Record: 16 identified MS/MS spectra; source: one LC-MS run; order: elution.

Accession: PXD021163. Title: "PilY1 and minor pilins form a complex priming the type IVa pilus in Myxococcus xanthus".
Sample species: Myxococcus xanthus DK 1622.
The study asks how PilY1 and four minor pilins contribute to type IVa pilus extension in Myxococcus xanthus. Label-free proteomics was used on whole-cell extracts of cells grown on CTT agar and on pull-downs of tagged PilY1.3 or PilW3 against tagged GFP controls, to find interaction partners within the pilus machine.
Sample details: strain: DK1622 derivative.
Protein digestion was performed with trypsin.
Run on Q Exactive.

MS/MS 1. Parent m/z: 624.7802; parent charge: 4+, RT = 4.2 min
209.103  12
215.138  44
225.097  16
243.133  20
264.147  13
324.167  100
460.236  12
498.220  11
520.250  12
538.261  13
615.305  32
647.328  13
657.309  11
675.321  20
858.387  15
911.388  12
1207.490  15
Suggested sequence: LEAHSHPPGEHGHDHGGEPGHPAH (fairly high, 90%)
Organism: Myxococcus xanthus
Identified fragments: 209.10 y2-H2O; 215.14 a2; 225.10 int HS; 243.13 b2; 324.17 y3; 498.22 y10^2; 520.25 b5-H2O; 538.26 b5; 615.31 y6; 647.33 a6; 657.31 b6-H2O; 675.32 b6; 858.39 y9; 911.39 y18^2

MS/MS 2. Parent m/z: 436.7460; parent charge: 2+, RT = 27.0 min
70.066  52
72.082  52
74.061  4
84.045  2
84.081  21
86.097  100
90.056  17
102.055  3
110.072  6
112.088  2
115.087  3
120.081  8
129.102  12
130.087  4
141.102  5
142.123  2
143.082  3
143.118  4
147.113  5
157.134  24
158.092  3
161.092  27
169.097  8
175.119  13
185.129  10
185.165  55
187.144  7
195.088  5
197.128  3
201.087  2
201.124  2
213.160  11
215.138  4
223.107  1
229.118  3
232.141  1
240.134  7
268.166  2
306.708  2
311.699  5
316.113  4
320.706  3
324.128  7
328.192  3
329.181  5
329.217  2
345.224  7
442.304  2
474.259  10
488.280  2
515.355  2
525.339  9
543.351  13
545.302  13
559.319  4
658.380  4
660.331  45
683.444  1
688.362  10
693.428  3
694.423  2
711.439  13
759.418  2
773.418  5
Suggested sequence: VIDAELGR (high, 99%)
Organism: Myxococcus xanthus
Identified fragments: 72.08 imm V; 84.05 imm E-H2O; 86.10 imm L/I; 102.06 imm E; 112.09 imm R-NH3; 158.09 y1-NH3; 175.12 y1; 185.17 a2; 201.09 int AE; 201.12 int ID-CO; 213.16 b2; 229.12 int ID; 232.14 y2; 316.11 int DAE; 345.22 y3; 545.30 y5; 660.33 y6; 773.42 y7
Another precursor seems to contribute: KVTLTPAAA/2 at m/z 436.27, with 90.06 y1; 161.09 y2; 329.18 y4; 329.22 b3; 442.30 b4; 543.35 b5; 711.44 b7

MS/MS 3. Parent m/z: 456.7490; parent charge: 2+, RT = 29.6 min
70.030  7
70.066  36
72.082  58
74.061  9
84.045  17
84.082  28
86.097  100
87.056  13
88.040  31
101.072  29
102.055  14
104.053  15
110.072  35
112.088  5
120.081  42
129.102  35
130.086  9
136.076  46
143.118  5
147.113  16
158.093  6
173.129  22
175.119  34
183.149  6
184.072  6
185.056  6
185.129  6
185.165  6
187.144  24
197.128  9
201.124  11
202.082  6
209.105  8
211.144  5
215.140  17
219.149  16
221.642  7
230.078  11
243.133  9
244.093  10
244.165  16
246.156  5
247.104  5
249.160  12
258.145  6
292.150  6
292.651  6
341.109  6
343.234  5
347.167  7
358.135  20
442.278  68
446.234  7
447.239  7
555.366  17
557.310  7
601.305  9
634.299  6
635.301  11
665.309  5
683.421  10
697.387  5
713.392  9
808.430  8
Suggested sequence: NDQLPLGR (high, 98%)
Organism: Myxococcus xanthus
Identified fragments: 70.07 imm P; 84.05 imm Q-NH3; 86.10 imm L/I; 87.06 a1; 88.04 imm D; 101.07 imm Q; 112.09 imm R-NH3; 158.09 y1-NH3; 175.12 y1; 202.08 a2; 221.64 y4^2; 230.08 b2; 341.11 b3-NH3; 358.14 b3; 442.28 y4; 555.37 y5; 683.42 y6

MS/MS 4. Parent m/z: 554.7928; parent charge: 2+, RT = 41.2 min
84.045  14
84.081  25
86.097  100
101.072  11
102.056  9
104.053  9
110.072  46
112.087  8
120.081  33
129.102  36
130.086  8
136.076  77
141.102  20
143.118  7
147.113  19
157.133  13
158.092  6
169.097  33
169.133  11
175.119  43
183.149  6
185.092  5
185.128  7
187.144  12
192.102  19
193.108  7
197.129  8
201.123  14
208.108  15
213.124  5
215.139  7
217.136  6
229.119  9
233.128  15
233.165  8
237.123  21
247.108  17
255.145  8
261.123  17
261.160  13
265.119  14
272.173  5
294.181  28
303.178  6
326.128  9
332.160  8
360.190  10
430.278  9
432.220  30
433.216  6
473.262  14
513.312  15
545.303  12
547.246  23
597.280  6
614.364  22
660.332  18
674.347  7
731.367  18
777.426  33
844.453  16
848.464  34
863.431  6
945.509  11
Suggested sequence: YPAYTGLAPR (high, 99%)
Organism: Myxococcus xanthus
Identified fragments: 86.10 imm L/I; 112.09 imm R-NH3; 136.08 imm Y; 158.09 y1-NH3; 175.12 y1; 233.13 a2; 255.15 y2-NH3; 261.12 b2; 272.17 y2; 332.16 b3; 473.26 y9^2; 513.31 y5; 614.36 y6; 777.43 y7; 848.46 y8; 945.51 y9

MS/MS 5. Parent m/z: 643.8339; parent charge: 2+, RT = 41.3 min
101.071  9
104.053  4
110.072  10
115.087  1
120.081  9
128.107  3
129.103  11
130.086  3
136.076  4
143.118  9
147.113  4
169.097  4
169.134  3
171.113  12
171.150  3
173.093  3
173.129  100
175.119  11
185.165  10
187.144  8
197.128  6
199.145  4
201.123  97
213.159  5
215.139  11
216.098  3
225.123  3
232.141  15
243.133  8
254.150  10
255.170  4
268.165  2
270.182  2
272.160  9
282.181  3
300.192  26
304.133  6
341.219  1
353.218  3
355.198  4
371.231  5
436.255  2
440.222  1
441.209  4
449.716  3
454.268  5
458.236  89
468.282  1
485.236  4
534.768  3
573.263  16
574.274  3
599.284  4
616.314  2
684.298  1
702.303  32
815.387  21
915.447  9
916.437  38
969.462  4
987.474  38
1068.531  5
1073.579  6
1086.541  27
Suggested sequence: TVVATLEDPEGR (high, 99%)
Organism: Myxococcus xanthus
Identified fragments: 143.12 int VA-CO; 171.11 int VA; 171.15 int VV-CO; 173.09 int AT; 173.13 a2; 175.12 y1; 187.14 int TL-CO; 197.13 int TL-H2O; 199.15 int VV; 201.12 b2; 215.14 int TL; 225.12 int LE-H2O; 232.14 y2; 243.13 int LE; 254.15 int VAT-H2O; 270.18 int VVA; 272.16 int VAT; 282.18 b3-H2O; 300.19 b3; 353.22 b4-H2O; 371.23 b4; 440.22 y4-H2O; 441.21 y4-NH3; 449.72 y8-H2O^2; 454.27 b5-H2O; 458.24 y4; 485.24 y9-H2O^2; 534.77 y10-H2O^2; 573.26 y5; 684.30 y6-H2O; 702.30 y6; 815.39 y7; 916.44 y8; 969.46 y9-H2O; 987.47 y9; 1068.53 y10-H2O; 1086.54 y10

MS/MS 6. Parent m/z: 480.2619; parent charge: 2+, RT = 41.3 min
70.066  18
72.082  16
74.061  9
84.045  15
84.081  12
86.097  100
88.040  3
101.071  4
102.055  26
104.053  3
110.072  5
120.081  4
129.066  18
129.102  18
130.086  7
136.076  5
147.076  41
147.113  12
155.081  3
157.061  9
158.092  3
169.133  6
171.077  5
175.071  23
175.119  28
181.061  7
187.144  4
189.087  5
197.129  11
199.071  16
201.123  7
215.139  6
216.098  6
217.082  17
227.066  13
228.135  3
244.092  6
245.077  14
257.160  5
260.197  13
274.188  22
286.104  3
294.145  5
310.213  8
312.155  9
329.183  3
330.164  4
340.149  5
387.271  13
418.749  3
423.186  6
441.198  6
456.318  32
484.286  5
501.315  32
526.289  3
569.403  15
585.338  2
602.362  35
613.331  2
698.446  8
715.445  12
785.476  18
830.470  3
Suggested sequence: EDLTNIVR (high, 99%)
Organism: Myxococcus xanthus
Identified fragments: 72.08 imm V; 74.06 imm T; 84.05 imm E-H2O; 86.10 imm L/I; 88.04 imm D; 102.06 a1; 158.09 y1-NH3; 175.12 y1; 187.14 int LT-CO; 197.13 int LT-H2O; 215.14 int LT; 216.10 int TN; 217.08 a2; 227.07 b2-H2O; 228.14 int NI; 245.08 b2; 257.16 y2-NH3; 274.19 y2; 329.18 int LTN; 330.16 a3; 340.15 b3-H2O; 387.27 y3; 441.20 b4-H2O; 484.29 y4-NH3; 501.32 y4; 585.34 y5-NH3; 602.36 y5; 715.45 y6; 830.47 y7
Another precursor seems to contribute: SSSELPVLK/2 at m/z 480.27, with 147.11 y1; 175.07 b2; 260.20 y2; 456.32 y4; 569.40 y5; 698.45 y6; 785.48 y7

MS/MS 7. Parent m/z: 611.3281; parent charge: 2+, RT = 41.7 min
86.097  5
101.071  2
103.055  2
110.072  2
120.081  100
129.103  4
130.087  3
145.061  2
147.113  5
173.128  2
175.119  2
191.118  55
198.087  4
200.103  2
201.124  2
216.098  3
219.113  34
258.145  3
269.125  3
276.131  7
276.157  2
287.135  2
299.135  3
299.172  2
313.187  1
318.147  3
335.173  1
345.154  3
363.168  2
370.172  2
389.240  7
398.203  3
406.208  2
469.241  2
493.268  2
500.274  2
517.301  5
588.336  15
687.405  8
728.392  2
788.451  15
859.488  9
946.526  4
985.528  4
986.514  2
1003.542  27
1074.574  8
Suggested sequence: FAGSATVAQLEK (high, 99%)
Organism: Myxococcus xanthus
Identified fragments: 86.10 imm L/I; 101.07 imm Q; 120.08 imm F; 129.10 y1-H2O; 130.09 y1-NH3; 145.06 int GS; 147.11 y1; 173.13 int TV-CO; 191.12 a2; 198.09 int AGS-H2O; 200.10 int AQ; 201.12 int TV; 216.10 int AGS; 219.11 b2; 258.15 y2-H2O; 276.13 b3; 276.16 y2; 287.14 int AGSA; 299.17 int VAQ; 313.19 int AQL; 335.17 a4; 345.15 b4-H2O; 363.17 b4; 389.24 y3; 493.27 y10-H2O^2; 500.27 y4-NH3; 517.30 y4; 588.34 y5; 687.41 y6; 788.45 y7; 859.49 y8; 946.53 y9; 985.53 y10-H2O; 986.51 y10-NH3; 1003.54 y10; 1074.57 y11

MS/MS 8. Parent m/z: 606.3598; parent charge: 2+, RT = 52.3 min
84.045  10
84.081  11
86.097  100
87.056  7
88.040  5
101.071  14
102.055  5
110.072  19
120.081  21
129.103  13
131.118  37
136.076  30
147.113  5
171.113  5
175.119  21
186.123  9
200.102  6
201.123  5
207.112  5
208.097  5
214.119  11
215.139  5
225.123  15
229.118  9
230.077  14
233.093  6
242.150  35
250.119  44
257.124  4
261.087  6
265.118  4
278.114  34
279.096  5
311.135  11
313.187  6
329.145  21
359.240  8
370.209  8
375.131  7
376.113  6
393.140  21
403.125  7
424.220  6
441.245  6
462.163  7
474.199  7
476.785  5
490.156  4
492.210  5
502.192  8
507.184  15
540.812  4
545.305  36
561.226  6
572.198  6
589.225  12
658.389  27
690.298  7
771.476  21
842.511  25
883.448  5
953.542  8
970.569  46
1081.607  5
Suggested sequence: LQQALIGEAIR (high, 99%)
Organism: Myxococcus xanthus
Identified fragments: 84.05 imm E-H2O; 86.10 imm L/I; 101.07 imm Q; 102.06 imm E; 171.11 int IG; 175.12 y1; 200.10 int QA; 225.12 b2-NH3; 242.15 b2; 257.12 int QQ; 313.19 int QAL; 359.24 y3; 370.21 b3; 424.22 b4-NH3; 441.25 b4; 476.79 y9-H2O^2; 540.81 y10-H2O^2; 545.31 y5; 658.39 y6; 771.48 y7; 842.51 y8; 953.54 y9-NH3; 970.57 y9; 1081.61 y10-NH3

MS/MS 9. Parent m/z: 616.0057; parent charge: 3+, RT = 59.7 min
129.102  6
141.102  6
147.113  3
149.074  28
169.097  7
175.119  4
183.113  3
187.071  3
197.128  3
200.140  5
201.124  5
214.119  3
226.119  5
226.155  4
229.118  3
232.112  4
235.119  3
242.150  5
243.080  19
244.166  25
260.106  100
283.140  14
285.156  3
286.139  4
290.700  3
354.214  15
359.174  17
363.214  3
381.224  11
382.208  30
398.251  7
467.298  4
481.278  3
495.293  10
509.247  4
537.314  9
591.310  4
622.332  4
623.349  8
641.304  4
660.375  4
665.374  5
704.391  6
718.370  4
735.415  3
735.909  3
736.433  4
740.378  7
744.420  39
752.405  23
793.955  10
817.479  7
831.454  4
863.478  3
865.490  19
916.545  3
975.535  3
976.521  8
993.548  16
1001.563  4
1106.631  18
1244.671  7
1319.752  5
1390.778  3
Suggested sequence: MQVPAGGVIQLSQGVHPK (high, 99%)
Organism: Myxococcus xanthus
Identified fragments: 129.10 y1-H2O; 141.10 int PA-CO; 147.11 y1; 169.10 int PA; 183.11 int LS-H2O; 197.13 int VP; 201.12 int LS; 214.12 int GGV; 226.12 int PAG; 226.16 y2-H2O; 232.11 a2; 235.12 int HP; 242.15 int IQ; 243.08 b2-NH3; 244.17 y2; 260.11 b2; 283.14 int PAGG; 285.16 int QGV; 359.17 b3; 363.21 y3-H2O; 381.22 y3; 382.21 int PAGGV; 495.29 int PAGGVI; 537.31 y5; 623.35 y12-NH3^2; 641.30 b7; 660.38 y13^2; 665.37 y6; 735.42 y15-H2O^2; 735.91 y15-NH3^2; 740.38 b8; 744.42 y15^2; 752.41 y7; 793.96 y16^2; 865.49 y8; 975.54 y9-H2O; 976.52 y9-NH3; 993.55 y9; 1106.63 y10; 1319.75 y13; 1390.78 y14
Another precursor seems to contribute: VEGLLTEELAR/2 at m/z 615.34, with 175.12 y1; 229.12 b2; 286.14 b3; 718.37 y6; 831.45 y7; 1001.56 y9

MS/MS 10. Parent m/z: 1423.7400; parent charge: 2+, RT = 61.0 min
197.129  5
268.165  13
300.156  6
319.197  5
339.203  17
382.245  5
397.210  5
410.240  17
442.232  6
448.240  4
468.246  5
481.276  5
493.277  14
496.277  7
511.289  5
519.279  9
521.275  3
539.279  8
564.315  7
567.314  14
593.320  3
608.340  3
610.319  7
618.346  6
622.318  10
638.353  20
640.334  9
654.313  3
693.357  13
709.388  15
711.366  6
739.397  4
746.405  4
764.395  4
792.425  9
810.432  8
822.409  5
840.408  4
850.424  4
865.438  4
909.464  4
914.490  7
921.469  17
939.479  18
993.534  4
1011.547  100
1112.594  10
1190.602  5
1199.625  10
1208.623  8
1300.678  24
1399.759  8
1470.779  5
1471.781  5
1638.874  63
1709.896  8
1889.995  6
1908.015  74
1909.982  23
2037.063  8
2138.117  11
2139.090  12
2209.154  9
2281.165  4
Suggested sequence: VEAPVAAATEPTAPAAVTSTPPAQVAEATK (high, 99%)
Organism: Myxococcus xanthus
Identified fragments: 197.13 int PV; 268.17 int APV; 300.16 b3; 319.20 y3; 339.20 int APVA; 397.21 b4; 410.24 int PVAAA; 448.24 y4; 493.28 int PPAQV; 496.28 b5; 511.29 int PVAAAT; 519.28 y5; 564.32 int PPAQVA; 567.31 b6; 618.35 y6; 638.35 b7; 709.39 b8; 746.41 y7; 792.43 b9-H2O; 810.43 b9; 914.49 y9; 921.47 b10-H2O; 939.48 b10; 993.53 y10-H2O; 1011.55 y10; 1112.59 y11; 1190.60 b13-H2O; 1199.63 y12; 1208.62 b13; 1300.68 y13; 1399.76 y14; 1470.78 y15; 1471.78 y15 isotope; 1638.87 y17; 1709.90 y18; 1890.00 y20-H2O; 1908.02 y20; 2037.06 y21; 2138.12 y22; 2209.15 y23

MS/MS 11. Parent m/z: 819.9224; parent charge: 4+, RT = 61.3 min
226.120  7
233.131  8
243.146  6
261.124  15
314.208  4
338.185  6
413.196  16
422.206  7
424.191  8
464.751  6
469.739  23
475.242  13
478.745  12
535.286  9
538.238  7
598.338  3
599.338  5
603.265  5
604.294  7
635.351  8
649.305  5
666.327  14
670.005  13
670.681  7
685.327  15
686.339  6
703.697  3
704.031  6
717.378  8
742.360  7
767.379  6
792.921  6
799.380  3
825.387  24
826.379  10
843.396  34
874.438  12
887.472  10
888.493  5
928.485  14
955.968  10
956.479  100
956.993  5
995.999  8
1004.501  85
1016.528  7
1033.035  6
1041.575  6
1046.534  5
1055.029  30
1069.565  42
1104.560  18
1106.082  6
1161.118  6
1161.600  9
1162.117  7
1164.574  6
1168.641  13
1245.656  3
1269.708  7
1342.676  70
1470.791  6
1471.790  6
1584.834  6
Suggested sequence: VRDAGADGTLIVTPYYNKPTQEGLLEHYR (high, 99%)
Organism: Myxococcus xanthus
Identified fragments: 233.13 int PY-CO; 243.15 int NK; 261.12 int PY; 314.21 int IVT; 338.19 y2; 413.20 b9-H2O^2; 422.21 b9^2; 424.19 int PYY; 469.74 b10-H2O^2; 475.24 y3; 478.75 b10^2; 535.29 b11^2; 604.29 y4; 635.35 b13^2; 666.33 int PYYNK; 670.01 y16^3; 685.33 b7; 703.70 y17^3; 704.03 y17^3 isotope; 717.38 y5; 742.36 b8; 792.92 y13^2; 825.39 b9-H2O; 826.38 b9-NH3; 843.40 b9; 874.44 y14^2; 887.47 y7; 928.49 a10; 955.97 y15^2; 956.48 b10; 996.00 y16-NH3^2; 1004.50 y16^2; 1016.53 y8; 1041.58 a11; 1055.03 y17^2; 1069.57 b11; 1104.56 y18^2; 1161.12 y19^2; 1168.64 b12; 1342.68 y11; 1470.79 y12; 1471.79 y12 isotope; 1584.83 y13

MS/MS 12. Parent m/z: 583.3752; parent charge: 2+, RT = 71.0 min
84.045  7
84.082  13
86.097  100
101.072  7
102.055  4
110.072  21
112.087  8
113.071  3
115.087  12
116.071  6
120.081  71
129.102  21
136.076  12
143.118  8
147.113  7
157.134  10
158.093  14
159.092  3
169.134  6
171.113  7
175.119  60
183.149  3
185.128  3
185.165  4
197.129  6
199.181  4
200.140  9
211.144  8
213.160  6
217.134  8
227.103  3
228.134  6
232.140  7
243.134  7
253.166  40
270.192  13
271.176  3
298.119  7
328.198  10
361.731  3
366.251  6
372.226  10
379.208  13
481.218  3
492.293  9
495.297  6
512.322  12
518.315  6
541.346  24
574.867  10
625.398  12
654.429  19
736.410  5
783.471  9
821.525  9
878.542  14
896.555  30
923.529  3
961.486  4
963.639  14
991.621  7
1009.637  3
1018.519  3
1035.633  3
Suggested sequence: LRIELPVGLR (high, 99%)
Organism: Myxococcus xanthus
Identified fragments: 84.05 imm E-H2O; 86.10 imm L/I; 102.06 imm E; 112.09 imm R-NH3; 143.12 int GL-CO; 158.09 y1-NH3; 169.13 int PV-CO; 171.11 int GL; 175.12 y1; 183.15 int LP-CO; 197.13 int PV; 211.14 int LP; 243.13 int IE; 253.17 b2-NH3; 270.19 b2; 271.18 y5^2; 328.20 y3-NH3; 361.73 b6^2; 366.25 b3-NH3; 495.30 b4-NH3; 512.32 b4; 518.32 y9-NH3^2; 541.35 y5; 574.87 precursor-NH3^2; 625.40 b5; 654.43 y6; 783.47 y7; 821.53 b7; 878.54 b8; 896.56 y8; 963.64 a9; 991.62 b9; 1035.63 y9-NH3

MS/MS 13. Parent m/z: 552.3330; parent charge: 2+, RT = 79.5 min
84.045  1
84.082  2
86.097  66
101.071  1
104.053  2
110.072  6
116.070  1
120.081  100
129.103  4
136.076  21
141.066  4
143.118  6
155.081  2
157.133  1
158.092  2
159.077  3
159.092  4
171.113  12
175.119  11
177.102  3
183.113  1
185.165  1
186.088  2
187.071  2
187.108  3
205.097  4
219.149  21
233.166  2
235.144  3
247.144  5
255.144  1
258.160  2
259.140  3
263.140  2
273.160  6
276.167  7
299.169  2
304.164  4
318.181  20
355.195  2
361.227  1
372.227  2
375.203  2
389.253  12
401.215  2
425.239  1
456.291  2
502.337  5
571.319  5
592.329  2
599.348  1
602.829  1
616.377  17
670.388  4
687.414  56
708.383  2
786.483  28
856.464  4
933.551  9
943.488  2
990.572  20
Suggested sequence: LGFVANLLTR (high, 99%)
Organism: Myxococcus xanthus
Identified fragments: 86.10 imm L/I; 120.08 imm F; 143.12 a2; 158.09 y1-NH3; 171.11 b2; 175.12 y1; 177.10 int GF-CO; 186.09 int AN; 205.10 int GF; 219.15 int FV-CO; 247.14 int FV; 259.14 y2-NH3; 276.17 y2; 299.17 int ANL; 304.16 int GFV; 318.18 b3; 372.23 y3-NH3; 375.20 int GFVA; 389.25 y3; 502.34 y4; 599.35 y5-NH3; 616.38 y5; 670.39 y6-NH3; 687.41 y6; 786.48 y7; 933.55 y8; 990.57 y9

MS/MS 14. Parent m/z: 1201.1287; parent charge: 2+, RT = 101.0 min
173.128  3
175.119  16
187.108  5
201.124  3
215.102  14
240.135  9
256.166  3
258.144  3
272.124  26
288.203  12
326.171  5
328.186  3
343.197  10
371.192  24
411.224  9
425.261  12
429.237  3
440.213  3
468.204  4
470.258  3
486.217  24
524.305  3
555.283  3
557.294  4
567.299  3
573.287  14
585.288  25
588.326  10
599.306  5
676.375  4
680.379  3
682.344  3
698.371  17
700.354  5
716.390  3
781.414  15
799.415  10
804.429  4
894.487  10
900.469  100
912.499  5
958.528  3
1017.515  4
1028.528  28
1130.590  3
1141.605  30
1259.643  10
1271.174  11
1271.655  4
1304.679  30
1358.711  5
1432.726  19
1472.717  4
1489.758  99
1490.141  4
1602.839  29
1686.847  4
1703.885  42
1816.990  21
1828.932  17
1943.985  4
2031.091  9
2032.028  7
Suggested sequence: DVGVDVLTLGQYLQPSQYHLR (high, 99%)
Organism: Myxococcus xanthus
Identified fragments: 175.12 y1; 187.11 a2; 215.10 b2; 256.17 int VGV; 272.12 b3; 288.20 y2; 328.19 int DVL; 343.20 a4; 371.19 b4; 425.26 y3; 429.24 int DVLT; 468.20 b5-H2O; 486.22 b5; 557.29 a6; 585.29 b6; 588.33 y4; 698.37 b7; 716.39 y5; 781.41 b8-H2O; 799.42 b8; 894.49 b9-H2O; 900.47 y7; 912.50 b9; 958.53 y16^2; 1028.53 y8; 1141.61 y9; 1304.68 y10; 1432.73 y11; 1472.72 y12-NH3; 1489.76 y12; 1602.84 y13; 1686.85 y14-NH3; 1703.89 y14; 1816.99 y15; 2031.09 y17

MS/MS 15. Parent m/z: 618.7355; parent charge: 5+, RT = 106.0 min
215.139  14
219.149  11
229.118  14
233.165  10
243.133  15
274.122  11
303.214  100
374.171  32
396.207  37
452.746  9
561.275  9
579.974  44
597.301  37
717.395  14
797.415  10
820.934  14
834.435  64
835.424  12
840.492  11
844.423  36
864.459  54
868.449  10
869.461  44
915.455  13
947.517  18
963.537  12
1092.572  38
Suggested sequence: KIAEFGAFVELFPGTDGLIHISELSDKR (fairly high, 90%)
Organism: Myxococcus xanthus
Identified fragments: 215.14 int EL-CO; 229.12 int VE; 243.13 int EL; 303.21 y2; 579.97 y16^3; 717.40 b7; 820.93 y15^2; 834.44 y7; 864.46 b8; 869.46 y16^2; 947.52 y8; 963.54 b9; 1092.57 b10

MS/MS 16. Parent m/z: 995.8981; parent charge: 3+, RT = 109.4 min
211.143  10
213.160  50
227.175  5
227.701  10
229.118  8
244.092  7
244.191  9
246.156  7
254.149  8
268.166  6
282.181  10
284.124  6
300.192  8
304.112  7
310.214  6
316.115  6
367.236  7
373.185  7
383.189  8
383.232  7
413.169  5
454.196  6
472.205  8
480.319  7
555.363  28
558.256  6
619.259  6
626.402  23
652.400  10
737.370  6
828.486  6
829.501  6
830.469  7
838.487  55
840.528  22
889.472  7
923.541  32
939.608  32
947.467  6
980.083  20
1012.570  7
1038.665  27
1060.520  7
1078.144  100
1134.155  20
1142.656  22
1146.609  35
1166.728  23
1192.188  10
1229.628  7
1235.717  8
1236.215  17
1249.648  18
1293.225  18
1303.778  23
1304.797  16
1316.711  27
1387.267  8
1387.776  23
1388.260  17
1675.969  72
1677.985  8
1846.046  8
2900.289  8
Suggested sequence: LVSTDSVEPVLGLPFQHQVVTLAPLVAR (high, 99%)
Organism: Myxococcus xanthus
Identified fragments: 211.14 int LP; 213.16 b2; 229.12 int VE; 246.16 y2; 268.17 int GLP; 282.18 b3-H2O; 300.19 b3; 304.11 int STD; 310.21 int PVL; 367.24 int PVLG; 373.19 int PFQ; 383.23 b4-H2O; 480.32 int PVLGL; 555.36 y5; 626.40 y6; 652.40 y12^2; 737.37 int PFQHQV; 838.49 y15^2; 840.53 y8; 923.54 y17^2; 939.61 y9; 980.08 y18^2; 1038.67 y10; 1078.14 y20^2; 1134.16 y21-NH3^2; 1142.66 y21^2; 1166.73 y11; 1192.19 y22^2; 1235.72 y23^2; 1236.22 y23^2 isotope; 1293.23 y24^2; 1303.78 y12; 1387.27 y26^2; 1387.78 y26^2 isotope; 1675.97 y15